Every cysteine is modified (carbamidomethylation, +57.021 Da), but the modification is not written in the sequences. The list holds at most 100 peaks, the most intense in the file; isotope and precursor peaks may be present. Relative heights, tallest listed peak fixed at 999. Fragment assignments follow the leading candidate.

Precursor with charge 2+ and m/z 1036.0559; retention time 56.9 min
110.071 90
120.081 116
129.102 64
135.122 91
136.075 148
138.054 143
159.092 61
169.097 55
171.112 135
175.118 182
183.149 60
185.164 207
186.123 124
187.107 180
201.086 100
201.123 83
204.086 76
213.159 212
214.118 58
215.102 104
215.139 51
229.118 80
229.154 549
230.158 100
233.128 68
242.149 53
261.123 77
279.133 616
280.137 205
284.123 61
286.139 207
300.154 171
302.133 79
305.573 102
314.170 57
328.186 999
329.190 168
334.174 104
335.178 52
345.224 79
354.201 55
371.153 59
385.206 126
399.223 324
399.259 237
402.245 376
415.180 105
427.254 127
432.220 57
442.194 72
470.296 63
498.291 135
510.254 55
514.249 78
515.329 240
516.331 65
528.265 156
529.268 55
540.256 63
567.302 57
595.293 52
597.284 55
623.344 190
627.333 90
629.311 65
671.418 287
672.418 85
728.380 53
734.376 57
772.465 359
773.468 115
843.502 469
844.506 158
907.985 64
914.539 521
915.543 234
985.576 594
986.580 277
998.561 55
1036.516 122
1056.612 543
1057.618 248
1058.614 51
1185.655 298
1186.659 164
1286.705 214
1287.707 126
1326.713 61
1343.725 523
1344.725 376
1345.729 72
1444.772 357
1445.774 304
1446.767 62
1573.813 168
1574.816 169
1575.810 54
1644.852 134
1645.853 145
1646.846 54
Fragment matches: 171.112 internal VA | 175.118 y1 | 185.164 a2 | 187.107 internal DV-CO | 201.086 internal AE | 201.123 internal LD-CO | 213.159 b2 | 214.118 internal AAA | 215.102 internal DV | 229.118 internal LD | 284.123 internal AET-H2O | 286.139 internal DVA | 300.154 internal VAE | 302.133 internal AET | 328.186 b3 | 329.190 b3 isotope | 345.224 y3 | 399.223 internal LDVA | 399.259 a4 | 402.245 y4 | 415.180 internal DVAE | 427.254 b4 | 470.296 a5 | 498.291 b5 | 515.329 y5 | 516.331 y5 isotope | 627.333 b6 | 671.418 y7 | 672.418 y7 isotope | 728.380 b7 | 772.465 y8 | 773.468 y8 isotope | 843.502 y9 | 844.506 y9 isotope | 914.539 y10 | 915.543 y10 isotope | 985.576 y11 | 986.580 y11 isotope | 1056.612 y12 | 1057.618 y12 isotope | 1058.614 y12 2nd isotope | 1185.655 y13 | 1186.659 y13 isotope | 1286.705 y14 | 1287.707 y14 isotope | 1343.725 y15 | 1344.725 y15 isotope | 1345.729 y15 2nd isotope | 1444.772 y16 | 1445.774 y16 isotope | 1446.767 y16 2nd isotope | 1573.813 y17 | 1574.816 y17 isotope | 1575.810 y17 2nd isotope | 1644.852 y18 | 1645.853 y18 isotope | 1646.846 y18 2nd isotope
Plausible peptides:
* VLDVAETGTEAAAATGVIGGIR (secure, 99%)
Matched intensity: 72%
Cleavages seen: 18 of 21
Measured neutral mass: 2070.097 Da
Residues the ladder does not order: V1-L2, G16-V17, G20-I21

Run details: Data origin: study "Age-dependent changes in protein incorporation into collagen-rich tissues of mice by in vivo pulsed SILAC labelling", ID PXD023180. The analysed material came from Mus musculus. The sample: treatment: pulsed SILAC heavy lysine diet. The enzyme used for digestion was trypsin. Peptides were fragmented with HCD.